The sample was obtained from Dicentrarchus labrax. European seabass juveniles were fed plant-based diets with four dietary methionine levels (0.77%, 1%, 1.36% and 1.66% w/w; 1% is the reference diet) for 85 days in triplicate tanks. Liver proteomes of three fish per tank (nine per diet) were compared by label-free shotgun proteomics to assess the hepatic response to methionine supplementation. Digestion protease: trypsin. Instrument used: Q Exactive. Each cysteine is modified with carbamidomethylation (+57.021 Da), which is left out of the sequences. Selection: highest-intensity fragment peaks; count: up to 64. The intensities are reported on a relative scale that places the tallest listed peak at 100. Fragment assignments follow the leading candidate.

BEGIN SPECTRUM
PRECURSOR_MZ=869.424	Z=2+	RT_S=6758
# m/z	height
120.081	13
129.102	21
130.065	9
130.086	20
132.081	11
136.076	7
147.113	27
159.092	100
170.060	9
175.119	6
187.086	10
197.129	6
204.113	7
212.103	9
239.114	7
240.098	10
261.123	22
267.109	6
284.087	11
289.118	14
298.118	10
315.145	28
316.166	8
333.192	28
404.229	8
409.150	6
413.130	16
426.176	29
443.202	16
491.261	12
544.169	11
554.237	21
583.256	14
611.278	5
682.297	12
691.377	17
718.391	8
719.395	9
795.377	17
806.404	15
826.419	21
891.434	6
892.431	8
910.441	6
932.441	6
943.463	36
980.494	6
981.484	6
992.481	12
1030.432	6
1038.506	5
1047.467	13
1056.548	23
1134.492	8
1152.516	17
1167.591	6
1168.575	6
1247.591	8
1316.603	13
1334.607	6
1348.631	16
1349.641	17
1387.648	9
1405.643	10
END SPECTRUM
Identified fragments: y1-H2O 129.102, y1-NH3 130.086, y1 147.113, imm W 159.092, a2 212.103, b2 240.098, int(QW) 315.145, y2-NH3 316.166, y2 333.192, y3 404.229, b3-NH3 409.150, b3 426.176, int(QWQ) 443.202, y4 491.261, b4 554.237, b5 682.297, y6 691.377, b6 795.377, y7 806.404, b7 932.441, y8 943.463, b8-NH3 1030.432, b8 1047.467, y9 1056.548, b9 1134.492, y10-NH3 1167.591, b10 1247.591, b11-H2O 1316.603, b11 1334.607, b12-H2O 1387.648, b12 1405.643
Top hit: [Gln->pyro-Glu]-QQWQQLHDSLSAWK (prob. 99%)
Chemical formula: C79H112N22O23; Monoisotopic mass: 1736.8271 Da; Intensity explained: 62%; Bond coverage: 12 of 13; From protein: Eukaryotic translation initiation factor 3 subunit M (EIF3M, A0A8P4KPK7); Protein positions: 365-378; Protein's organism: Dicentrarchus labrax; Neutral mass: 1736.833 Da; Residues the ladder does not order: Q1-Q2